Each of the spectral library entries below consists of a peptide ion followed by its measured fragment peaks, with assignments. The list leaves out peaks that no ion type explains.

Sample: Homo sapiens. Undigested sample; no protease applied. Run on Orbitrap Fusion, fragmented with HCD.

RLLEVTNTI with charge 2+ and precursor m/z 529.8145
m/z 84.044 intensiteit 6 = imm E-H2O;
m/z 86.096 intensiteit 66 = imm L/I;
m/z 87.055 intensiteit 10 = imm N;
m/z 102.055 intensiteit 5 = imm E;
m/z 132.102 intensiteit 32 = y1;
m/z 173.128 intensiteit 5 = VT-CO internal;
m/z 198.087 intensiteit 5 = TN-H2O internal;
m/z 199.181 intensiteit 10 = LL-CO internal;
m/z 201.123 intensiteit 4 = VT internal;
m/z 215.139 intensiteit 12 = y2-H2O;
m/z 216.098 intensiteit 14 = TN internal;
m/z 227.176 intensiteit 6 = LL internal;
m/z 233.150 intensiteit 25 = y2;
m/z 243.134 intensiteit 6 = LE internal;
m/z 253.166 intensiteit 6 = b2-NH3;
m/z 329.182 intensiteit 8 = y3-H2O;
m/z 330.166 intensiteit 7 = y3-NH3;
m/z 347.192 intensiteit 4 = y3;
m/z 383.277 intensiteit 11 = b3;
m/z 430.230 intensiteit 4 = y4-H2O;
m/z 448.241 intensiteit 7 = y4;
m/z 455.262 intensiteit 8 = b8-H2O++;
m/z 464.267 intensiteit 55 = b8++;
m/z 484.324 intensiteit 14 = a4;
m/z 495.293 intensiteit 10 = b4-NH3;
m/z 512.320 intensiteit 61 = b4;
m/z 520.809 intensiteit 100 = p-H2O++;
m/z 583.393 intensiteit 13 = a5;
m/z 611.388 intensiteit 50 = b5;
m/z 684.440 intensiteit 11 = a6;
m/z 694.425 intensiteit 16 = b6-H2O;
m/z 712.435 intensiteit 37 = b6;
m/z 798.483 intensiteit 12 = a7;
m/z 826.478 intensiteit 70 = b7;
m/z 899.531 intensiteit 11 = a8;
m/z 909.514 intensiteit 8 = b8-H2O;
m/z 927.525 intensiteit 35 = b8
Confidence in the match: high

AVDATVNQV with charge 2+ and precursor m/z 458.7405
m/z 84.044 intensiteit 13 = imm Q-NH3;
m/z 87.055 intensiteit 10 = imm N;
m/z 101.071 intensiteit 12 = imm Q;
m/z 118.086 intensiteit 22 = y1;
m/z 143.118 intensiteit 100 = a2;
m/z 159.076 intensiteit 6 = DA-CO internal;
m/z 171.113 intensiteit 52 = b2;
m/z 173.128 intensiteit 7 = TV-CO internal;
m/z 183.113 intensiteit 8 = TV-H2O internal;
m/z 187.071 intensiteit 7 = DA internal;
m/z 201.123 intensiteit 4 = TV internal;
m/z 214.119 intensiteit 3 = VN internal;
m/z 215.103 intensiteit 4 = VD internal;
m/z 228.134 intensiteit 13 = y2-H2O;
m/z 229.118 intensiteit 11 = y2-NH3;
m/z 243.109 intensiteit 17 = NQ internal;
m/z 246.145 intensiteit 8 = y2;
m/z 270.109 intensiteit 21 = DAT-H2O internal;
m/z 286.140 intensiteit 20 = b3;
m/z 288.119 intensiteit 11 = DAT internal;
m/z 315.167 intensiteit 3 = TVN internal;
m/z 342.177 intensiteit 3 = y3-H2O;
m/z 343.161 intensiteit 14 = y3-NH3;
m/z 357.177 intensiteit 8 = b4;
m/z 360.188 intensiteit 22 = y3;
m/z 387.188 intensiteit 4 = VDAT internal;
m/z 440.214 intensiteit 13 = b5-H2O;
m/z 449.735 intensiteit 4 = p-H2O++;
m/z 450.229 intensiteit 7 = p-NH3++;
m/z 539.283 intensiteit 15 = b6-H2O;
m/z 557.293 intensiteit 7 = b6;
m/z 560.304 intensiteit 6 = y5;
m/z 653.324 intensiteit 3 = b7-H2O;
m/z 671.336 intensiteit 5 = b7;
m/z 728.357 intensiteit 4 = y7-H2O;
m/z 729.343 intensiteit 11 = y7-NH3;
m/z 746.367 intensiteit 17 = y7;
m/z 781.383 intensiteit 4 = b8-H2O;
m/z 782.372 intensiteit 5 = b8-NH3;
m/z 799.393 intensiteit 14 = b8
Confidence in the match: high

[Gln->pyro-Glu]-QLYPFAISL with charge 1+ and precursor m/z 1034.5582
m/z 201.123 intensiteit 2 = y2-H2O;
m/z 217.133 intensiteit 51 = PF-CO internal;
m/z 219.113 intensiteit 1 = FA internal;
m/z 219.134 intensiteit 1 = y2;
m/z 245.128 intensiteit 23 = PF internal;
m/z 261.124 intensiteit 2 = YP internal;
m/z 316.166 intensiteit 31 = PFA internal;
m/z 388.187 intensiteit 4 = b3;
m/z 429.250 intensiteit 10 = PFAI internal;
m/z 457.245 intensiteit 2 = a4;
m/z 485.239 intensiteit 17 = b4;
m/z 516.282 intensiteit 4 = PFAIS internal;
m/z 604.314 intensiteit 17 = a5;
m/z 632.308 intensiteit 29 = b5;
m/z 647.376 intensiteit 37 = y6;
m/z 703.344 intensiteit 61 = b6;
m/z 788.431 intensiteit 5 = a7;
m/z 810.440 intensiteit 4 = y7;
m/z 816.428 intensiteit 100 = b7;
m/z 885.449 intensiteit 2 = b8-H2O;
m/z 903.460 intensiteit 23 = b8;
m/z 1016.542 intensiteit 3 = p-H2O
Confidence in the match: high

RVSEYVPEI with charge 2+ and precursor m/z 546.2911
m/z 84.044 intensiteit 4 = imm E-H2O;
m/z 86.096 intensiteit 36 = imm L/I;
m/z 102.055 intensiteit 4 = imm E;
m/z 132.102 intensiteit 18 = y1;
m/z 136.076 intensiteit 7 = imm Y;
m/z 197.129 intensiteit 4 = VP internal;
m/z 199.108 intensiteit 13 = PE-CO internal;
m/z 217.082 intensiteit 1 = SE internal;
m/z 227.103 intensiteit 24 = PE internal;
m/z 239.150 intensiteit 1 = b2-NH3;
m/z 243.134 intensiteit 10 = y2-H2O;
m/z 261.145 intensiteit 3 = y2;
m/z 340.187 intensiteit 4 = y3-H2O;
m/z 358.198 intensiteit 64 = y3;
m/z 416.222 intensiteit 2 = b7++;
m/z 444.257 intensiteit 4 = a4;
m/z 455.225 intensiteit 4 = b4-NH3;
m/z 457.266 intensiteit 1 = y4;
m/z 472.252 intensiteit 14 = b4;
m/z 480.748 intensiteit 3 = b8++;
m/z 607.320 intensiteit 11 = a5;
m/z 618.290 intensiteit 2 = b5-NH3;
m/z 635.315 intensiteit 21 = b5;
m/z 706.388 intensiteit 36 = a6;
m/z 717.360 intensiteit 1 = b6-NH3;
m/z 734.383 intensiteit 100 = b6;
m/z 932.483 intensiteit 4 = a8;
m/z 960.480 intensiteit 18 = b8
Confidence in the match: high

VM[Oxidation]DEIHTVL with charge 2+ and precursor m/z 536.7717
m/z 86.097 intensiteit 40 = imm L/I;
m/z 110.072 intensiteit 100 = imm H;
m/z 132.103 intensiteit 18 = y1;
m/z 173.130 intensiteit 20 = TV-CO internal;
m/z 183.115 intensiteit 15 = b2-CH4SO;
m/z 201.126 intensiteit 13 = TV internal;
m/z 221.106 intensiteit 11 = HT-H2O internal;
m/z 231.173 intensiteit 11 = y2;
m/z 239.116 intensiteit 22 = HT internal;
m/z 245.079 intensiteit 8 = DE internal;
m/z 247.114 intensiteit 37 = b2;
m/z 251.153 intensiteit 13 = IH internal;
m/z 263.073 intensiteit 14 = M[Oxidation]D internal;
m/z 362.142 intensiteit 10 = b3;
m/z 371.170 intensiteit 16 = b6++;
m/z 392.117 intensiteit 15 = M[Oxidation]DE internal;
m/z 412.689 intensiteit 30 = b7-H2O++;
m/z 421.694 intensiteit 29 = b7++;
m/z 427.188 intensiteit 6 = b4-CH4SO;
m/z 451.272 intensiteit 19 = y4-H2O;
m/z 462.224 intensiteit 20 = b8-H2O++;
m/z 469.283 intensiteit 20 = y4;
m/z 471.229 intensiteit 76 = b8++;
m/z 487.243 intensiteit 10 = y8++;
m/z 491.187 intensiteit 12 = b4;
m/z 495.226 intensiteit 17 = DEIH internal;
m/z 504.777 intensiteit 18 = p-CH4SO++;
m/z 527.773 intensiteit 39 = p-H2O++;
m/z 540.273 intensiteit 10 = b5-CH4SO;
m/z 582.368 intensiteit 8 = y5;
m/z 604.273 intensiteit 8 = b5;
m/z 677.334 intensiteit 23 = b6-CH4SO;
m/z 741.332 intensiteit 12 = b6;
m/z 808.430 intensiteit 15 = y7-H2O;
m/z 824.370 intensiteit 12 = b7-H2O;
m/z 826.441 intensiteit 45 = y7;
m/z 842.378 intensiteit 20 = b7;
m/z 941.451 intensiteit 10 = b8;
m/z 955.458 intensiteit 7 = y8-H2O;
m/z 973.477 intensiteit 27 = y8
Confidence in the match: high

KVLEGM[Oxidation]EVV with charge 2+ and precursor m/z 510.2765
m/z 84.044 intensiteit 18 = imm E-H2O;
m/z 84.081 intensiteit 65 = imm K-NH3;
m/z 86.096 intensiteit 57 = imm L/I;
m/z 101.107 intensiteit 6 = a1;
m/z 102.055 intensiteit 22 = imm E;
m/z 118.086 intensiteit 71 = y1;
m/z 201.124 intensiteit 8 = EV-CO internal;
m/z 213.159 intensiteit 6 = VL internal;
m/z 217.155 intensiteit 12 = y2;
m/z 229.118 intensiteit 7 = EV internal;
m/z 243.134 intensiteit 6 = LE internal;
m/z 277.085 intensiteit 8 = M[Oxidation]E internal;
m/z 316.096 intensiteit 8 = EGM[Oxidation]-H2O internal;
m/z 334.107 intensiteit 18 = EGM[Oxidation] internal;
m/z 341.254 intensiteit 14 = b3;
m/z 402.202 intensiteit 20 = b7++;
m/z 433.175 intensiteit 6 = GM[Oxidation]EV internal;
m/z 451.736 intensiteit 56 = b8++;
m/z 463.147 intensiteit 7 = EGM[Oxidation]E internal;
m/z 470.298 intensiteit 15 = b4;
m/z 501.271 intensiteit 11 = p-H2O++;
m/z 527.321 intensiteit 17 = b5;
m/z 550.254 intensiteit 9 = y5;
m/z 610.355 intensiteit 12 = b6-CH4SO;
m/z 674.355 intensiteit 29 = b6;
m/z 679.297 intensiteit 7 = y6;
m/z 739.397 intensiteit 12 = b7-CH4SO;
m/z 774.368 intensiteit 8 = y7-H2O;
m/z 775.399 intensiteit 6 = a7;
m/z 803.396 intensiteit 100 = b7;
m/z 838.463 intensiteit 5 = b8-CH4SO;
m/z 902.465 intensiteit 85 = b8
Confidence in the match: high